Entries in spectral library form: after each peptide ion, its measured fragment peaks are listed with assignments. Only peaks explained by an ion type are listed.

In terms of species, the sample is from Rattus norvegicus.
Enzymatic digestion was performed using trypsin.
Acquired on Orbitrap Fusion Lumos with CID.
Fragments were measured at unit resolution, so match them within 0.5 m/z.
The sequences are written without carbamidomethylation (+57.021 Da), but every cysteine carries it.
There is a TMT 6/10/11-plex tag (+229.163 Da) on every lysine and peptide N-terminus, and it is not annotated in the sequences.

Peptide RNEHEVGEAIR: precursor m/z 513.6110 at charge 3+
175.1 (12) <y1>
250.8 (8) <b2^2>
315.2 (30) <b3^2>
359.3 (19) <y3>
383.8 (15) <b4^2>
417.9 (7) <b9^3>
448.3 (37) <b5^2>
507.8 (100) <prec-18^3>
545.2 (18) <y5>
590.9 (60) <b8^2>
612.2 (8) <b3-17>
626.4 (75) <b9^2>
644.3 (28) <y6>
645.3 (8) <y6 isotope>
683.0 (39) <b10^2>
773.3 (14) <y7>
910.4 (18) <y8>
How sure: 99%

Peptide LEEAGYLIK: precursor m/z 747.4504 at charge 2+
376.3 (100) <y1>
472.3 (47) <b2>
489.5 (52) <y2>
601.3 (82) <b3>
672.4 (94) <b4>
729.4 (97) <b5>
738.5 (93) <prec-18^2>
822.5 (94) <y5>
892.5 (70) <b6>
893.5 (60) <y6>
1005.5 (70) <b7>
1022.6 (36) <y7>
1118.6 (70) <b8>
1151.7 (64) <y8>
How sure: 99%

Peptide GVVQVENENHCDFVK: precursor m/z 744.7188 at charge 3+
376.2 (45) <y1>
475.3 (22) <y2>
517.9 (33) <y6^2>
575.0 (21) <y7^2>
613.3 (18) <b4>
622.4 (45) <y3>
623.3 (15) <y3 isotope>
659.5 (18) <b10-18^2>
668.3 (32) <b10^2>
696.6 (37) <y9^2>
712.6 (24) <b5>
737.4 (39) <y4>
739.0 (100) <prec-18^3>
805.9 (34) <b12^2>
841.5 (31) <b6>
879.6 (38) <b13^2>
897.4 (72) <y5>
898.4 (22) <y5 isotope>
924.2 (12) <y13^2>
929.1 (31) <b14^2>
955.5 (13) <b7>
1084.6 (28) <b8>
1085.6 (12) <b8 isotope>
1198.6 (30) <b9>
1199.6 (18) <b9 isotope>
How sure: 99%

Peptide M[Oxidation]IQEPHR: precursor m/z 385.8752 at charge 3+
205.2 (21) <y3^2>
324.8 (6) <y5-18^2>
334.1 (12) <y5^2>
374.2 (24) <b4^2>
379.9 (100) <prec-18^3>
409.2 (59) <y3>
410.2 (9) <y3 isotope>
490.3 (34) <b2>
538.2 (23) <y4>
618.3 (9) <b3>
747.3 (8) <b4>
How sure: 99%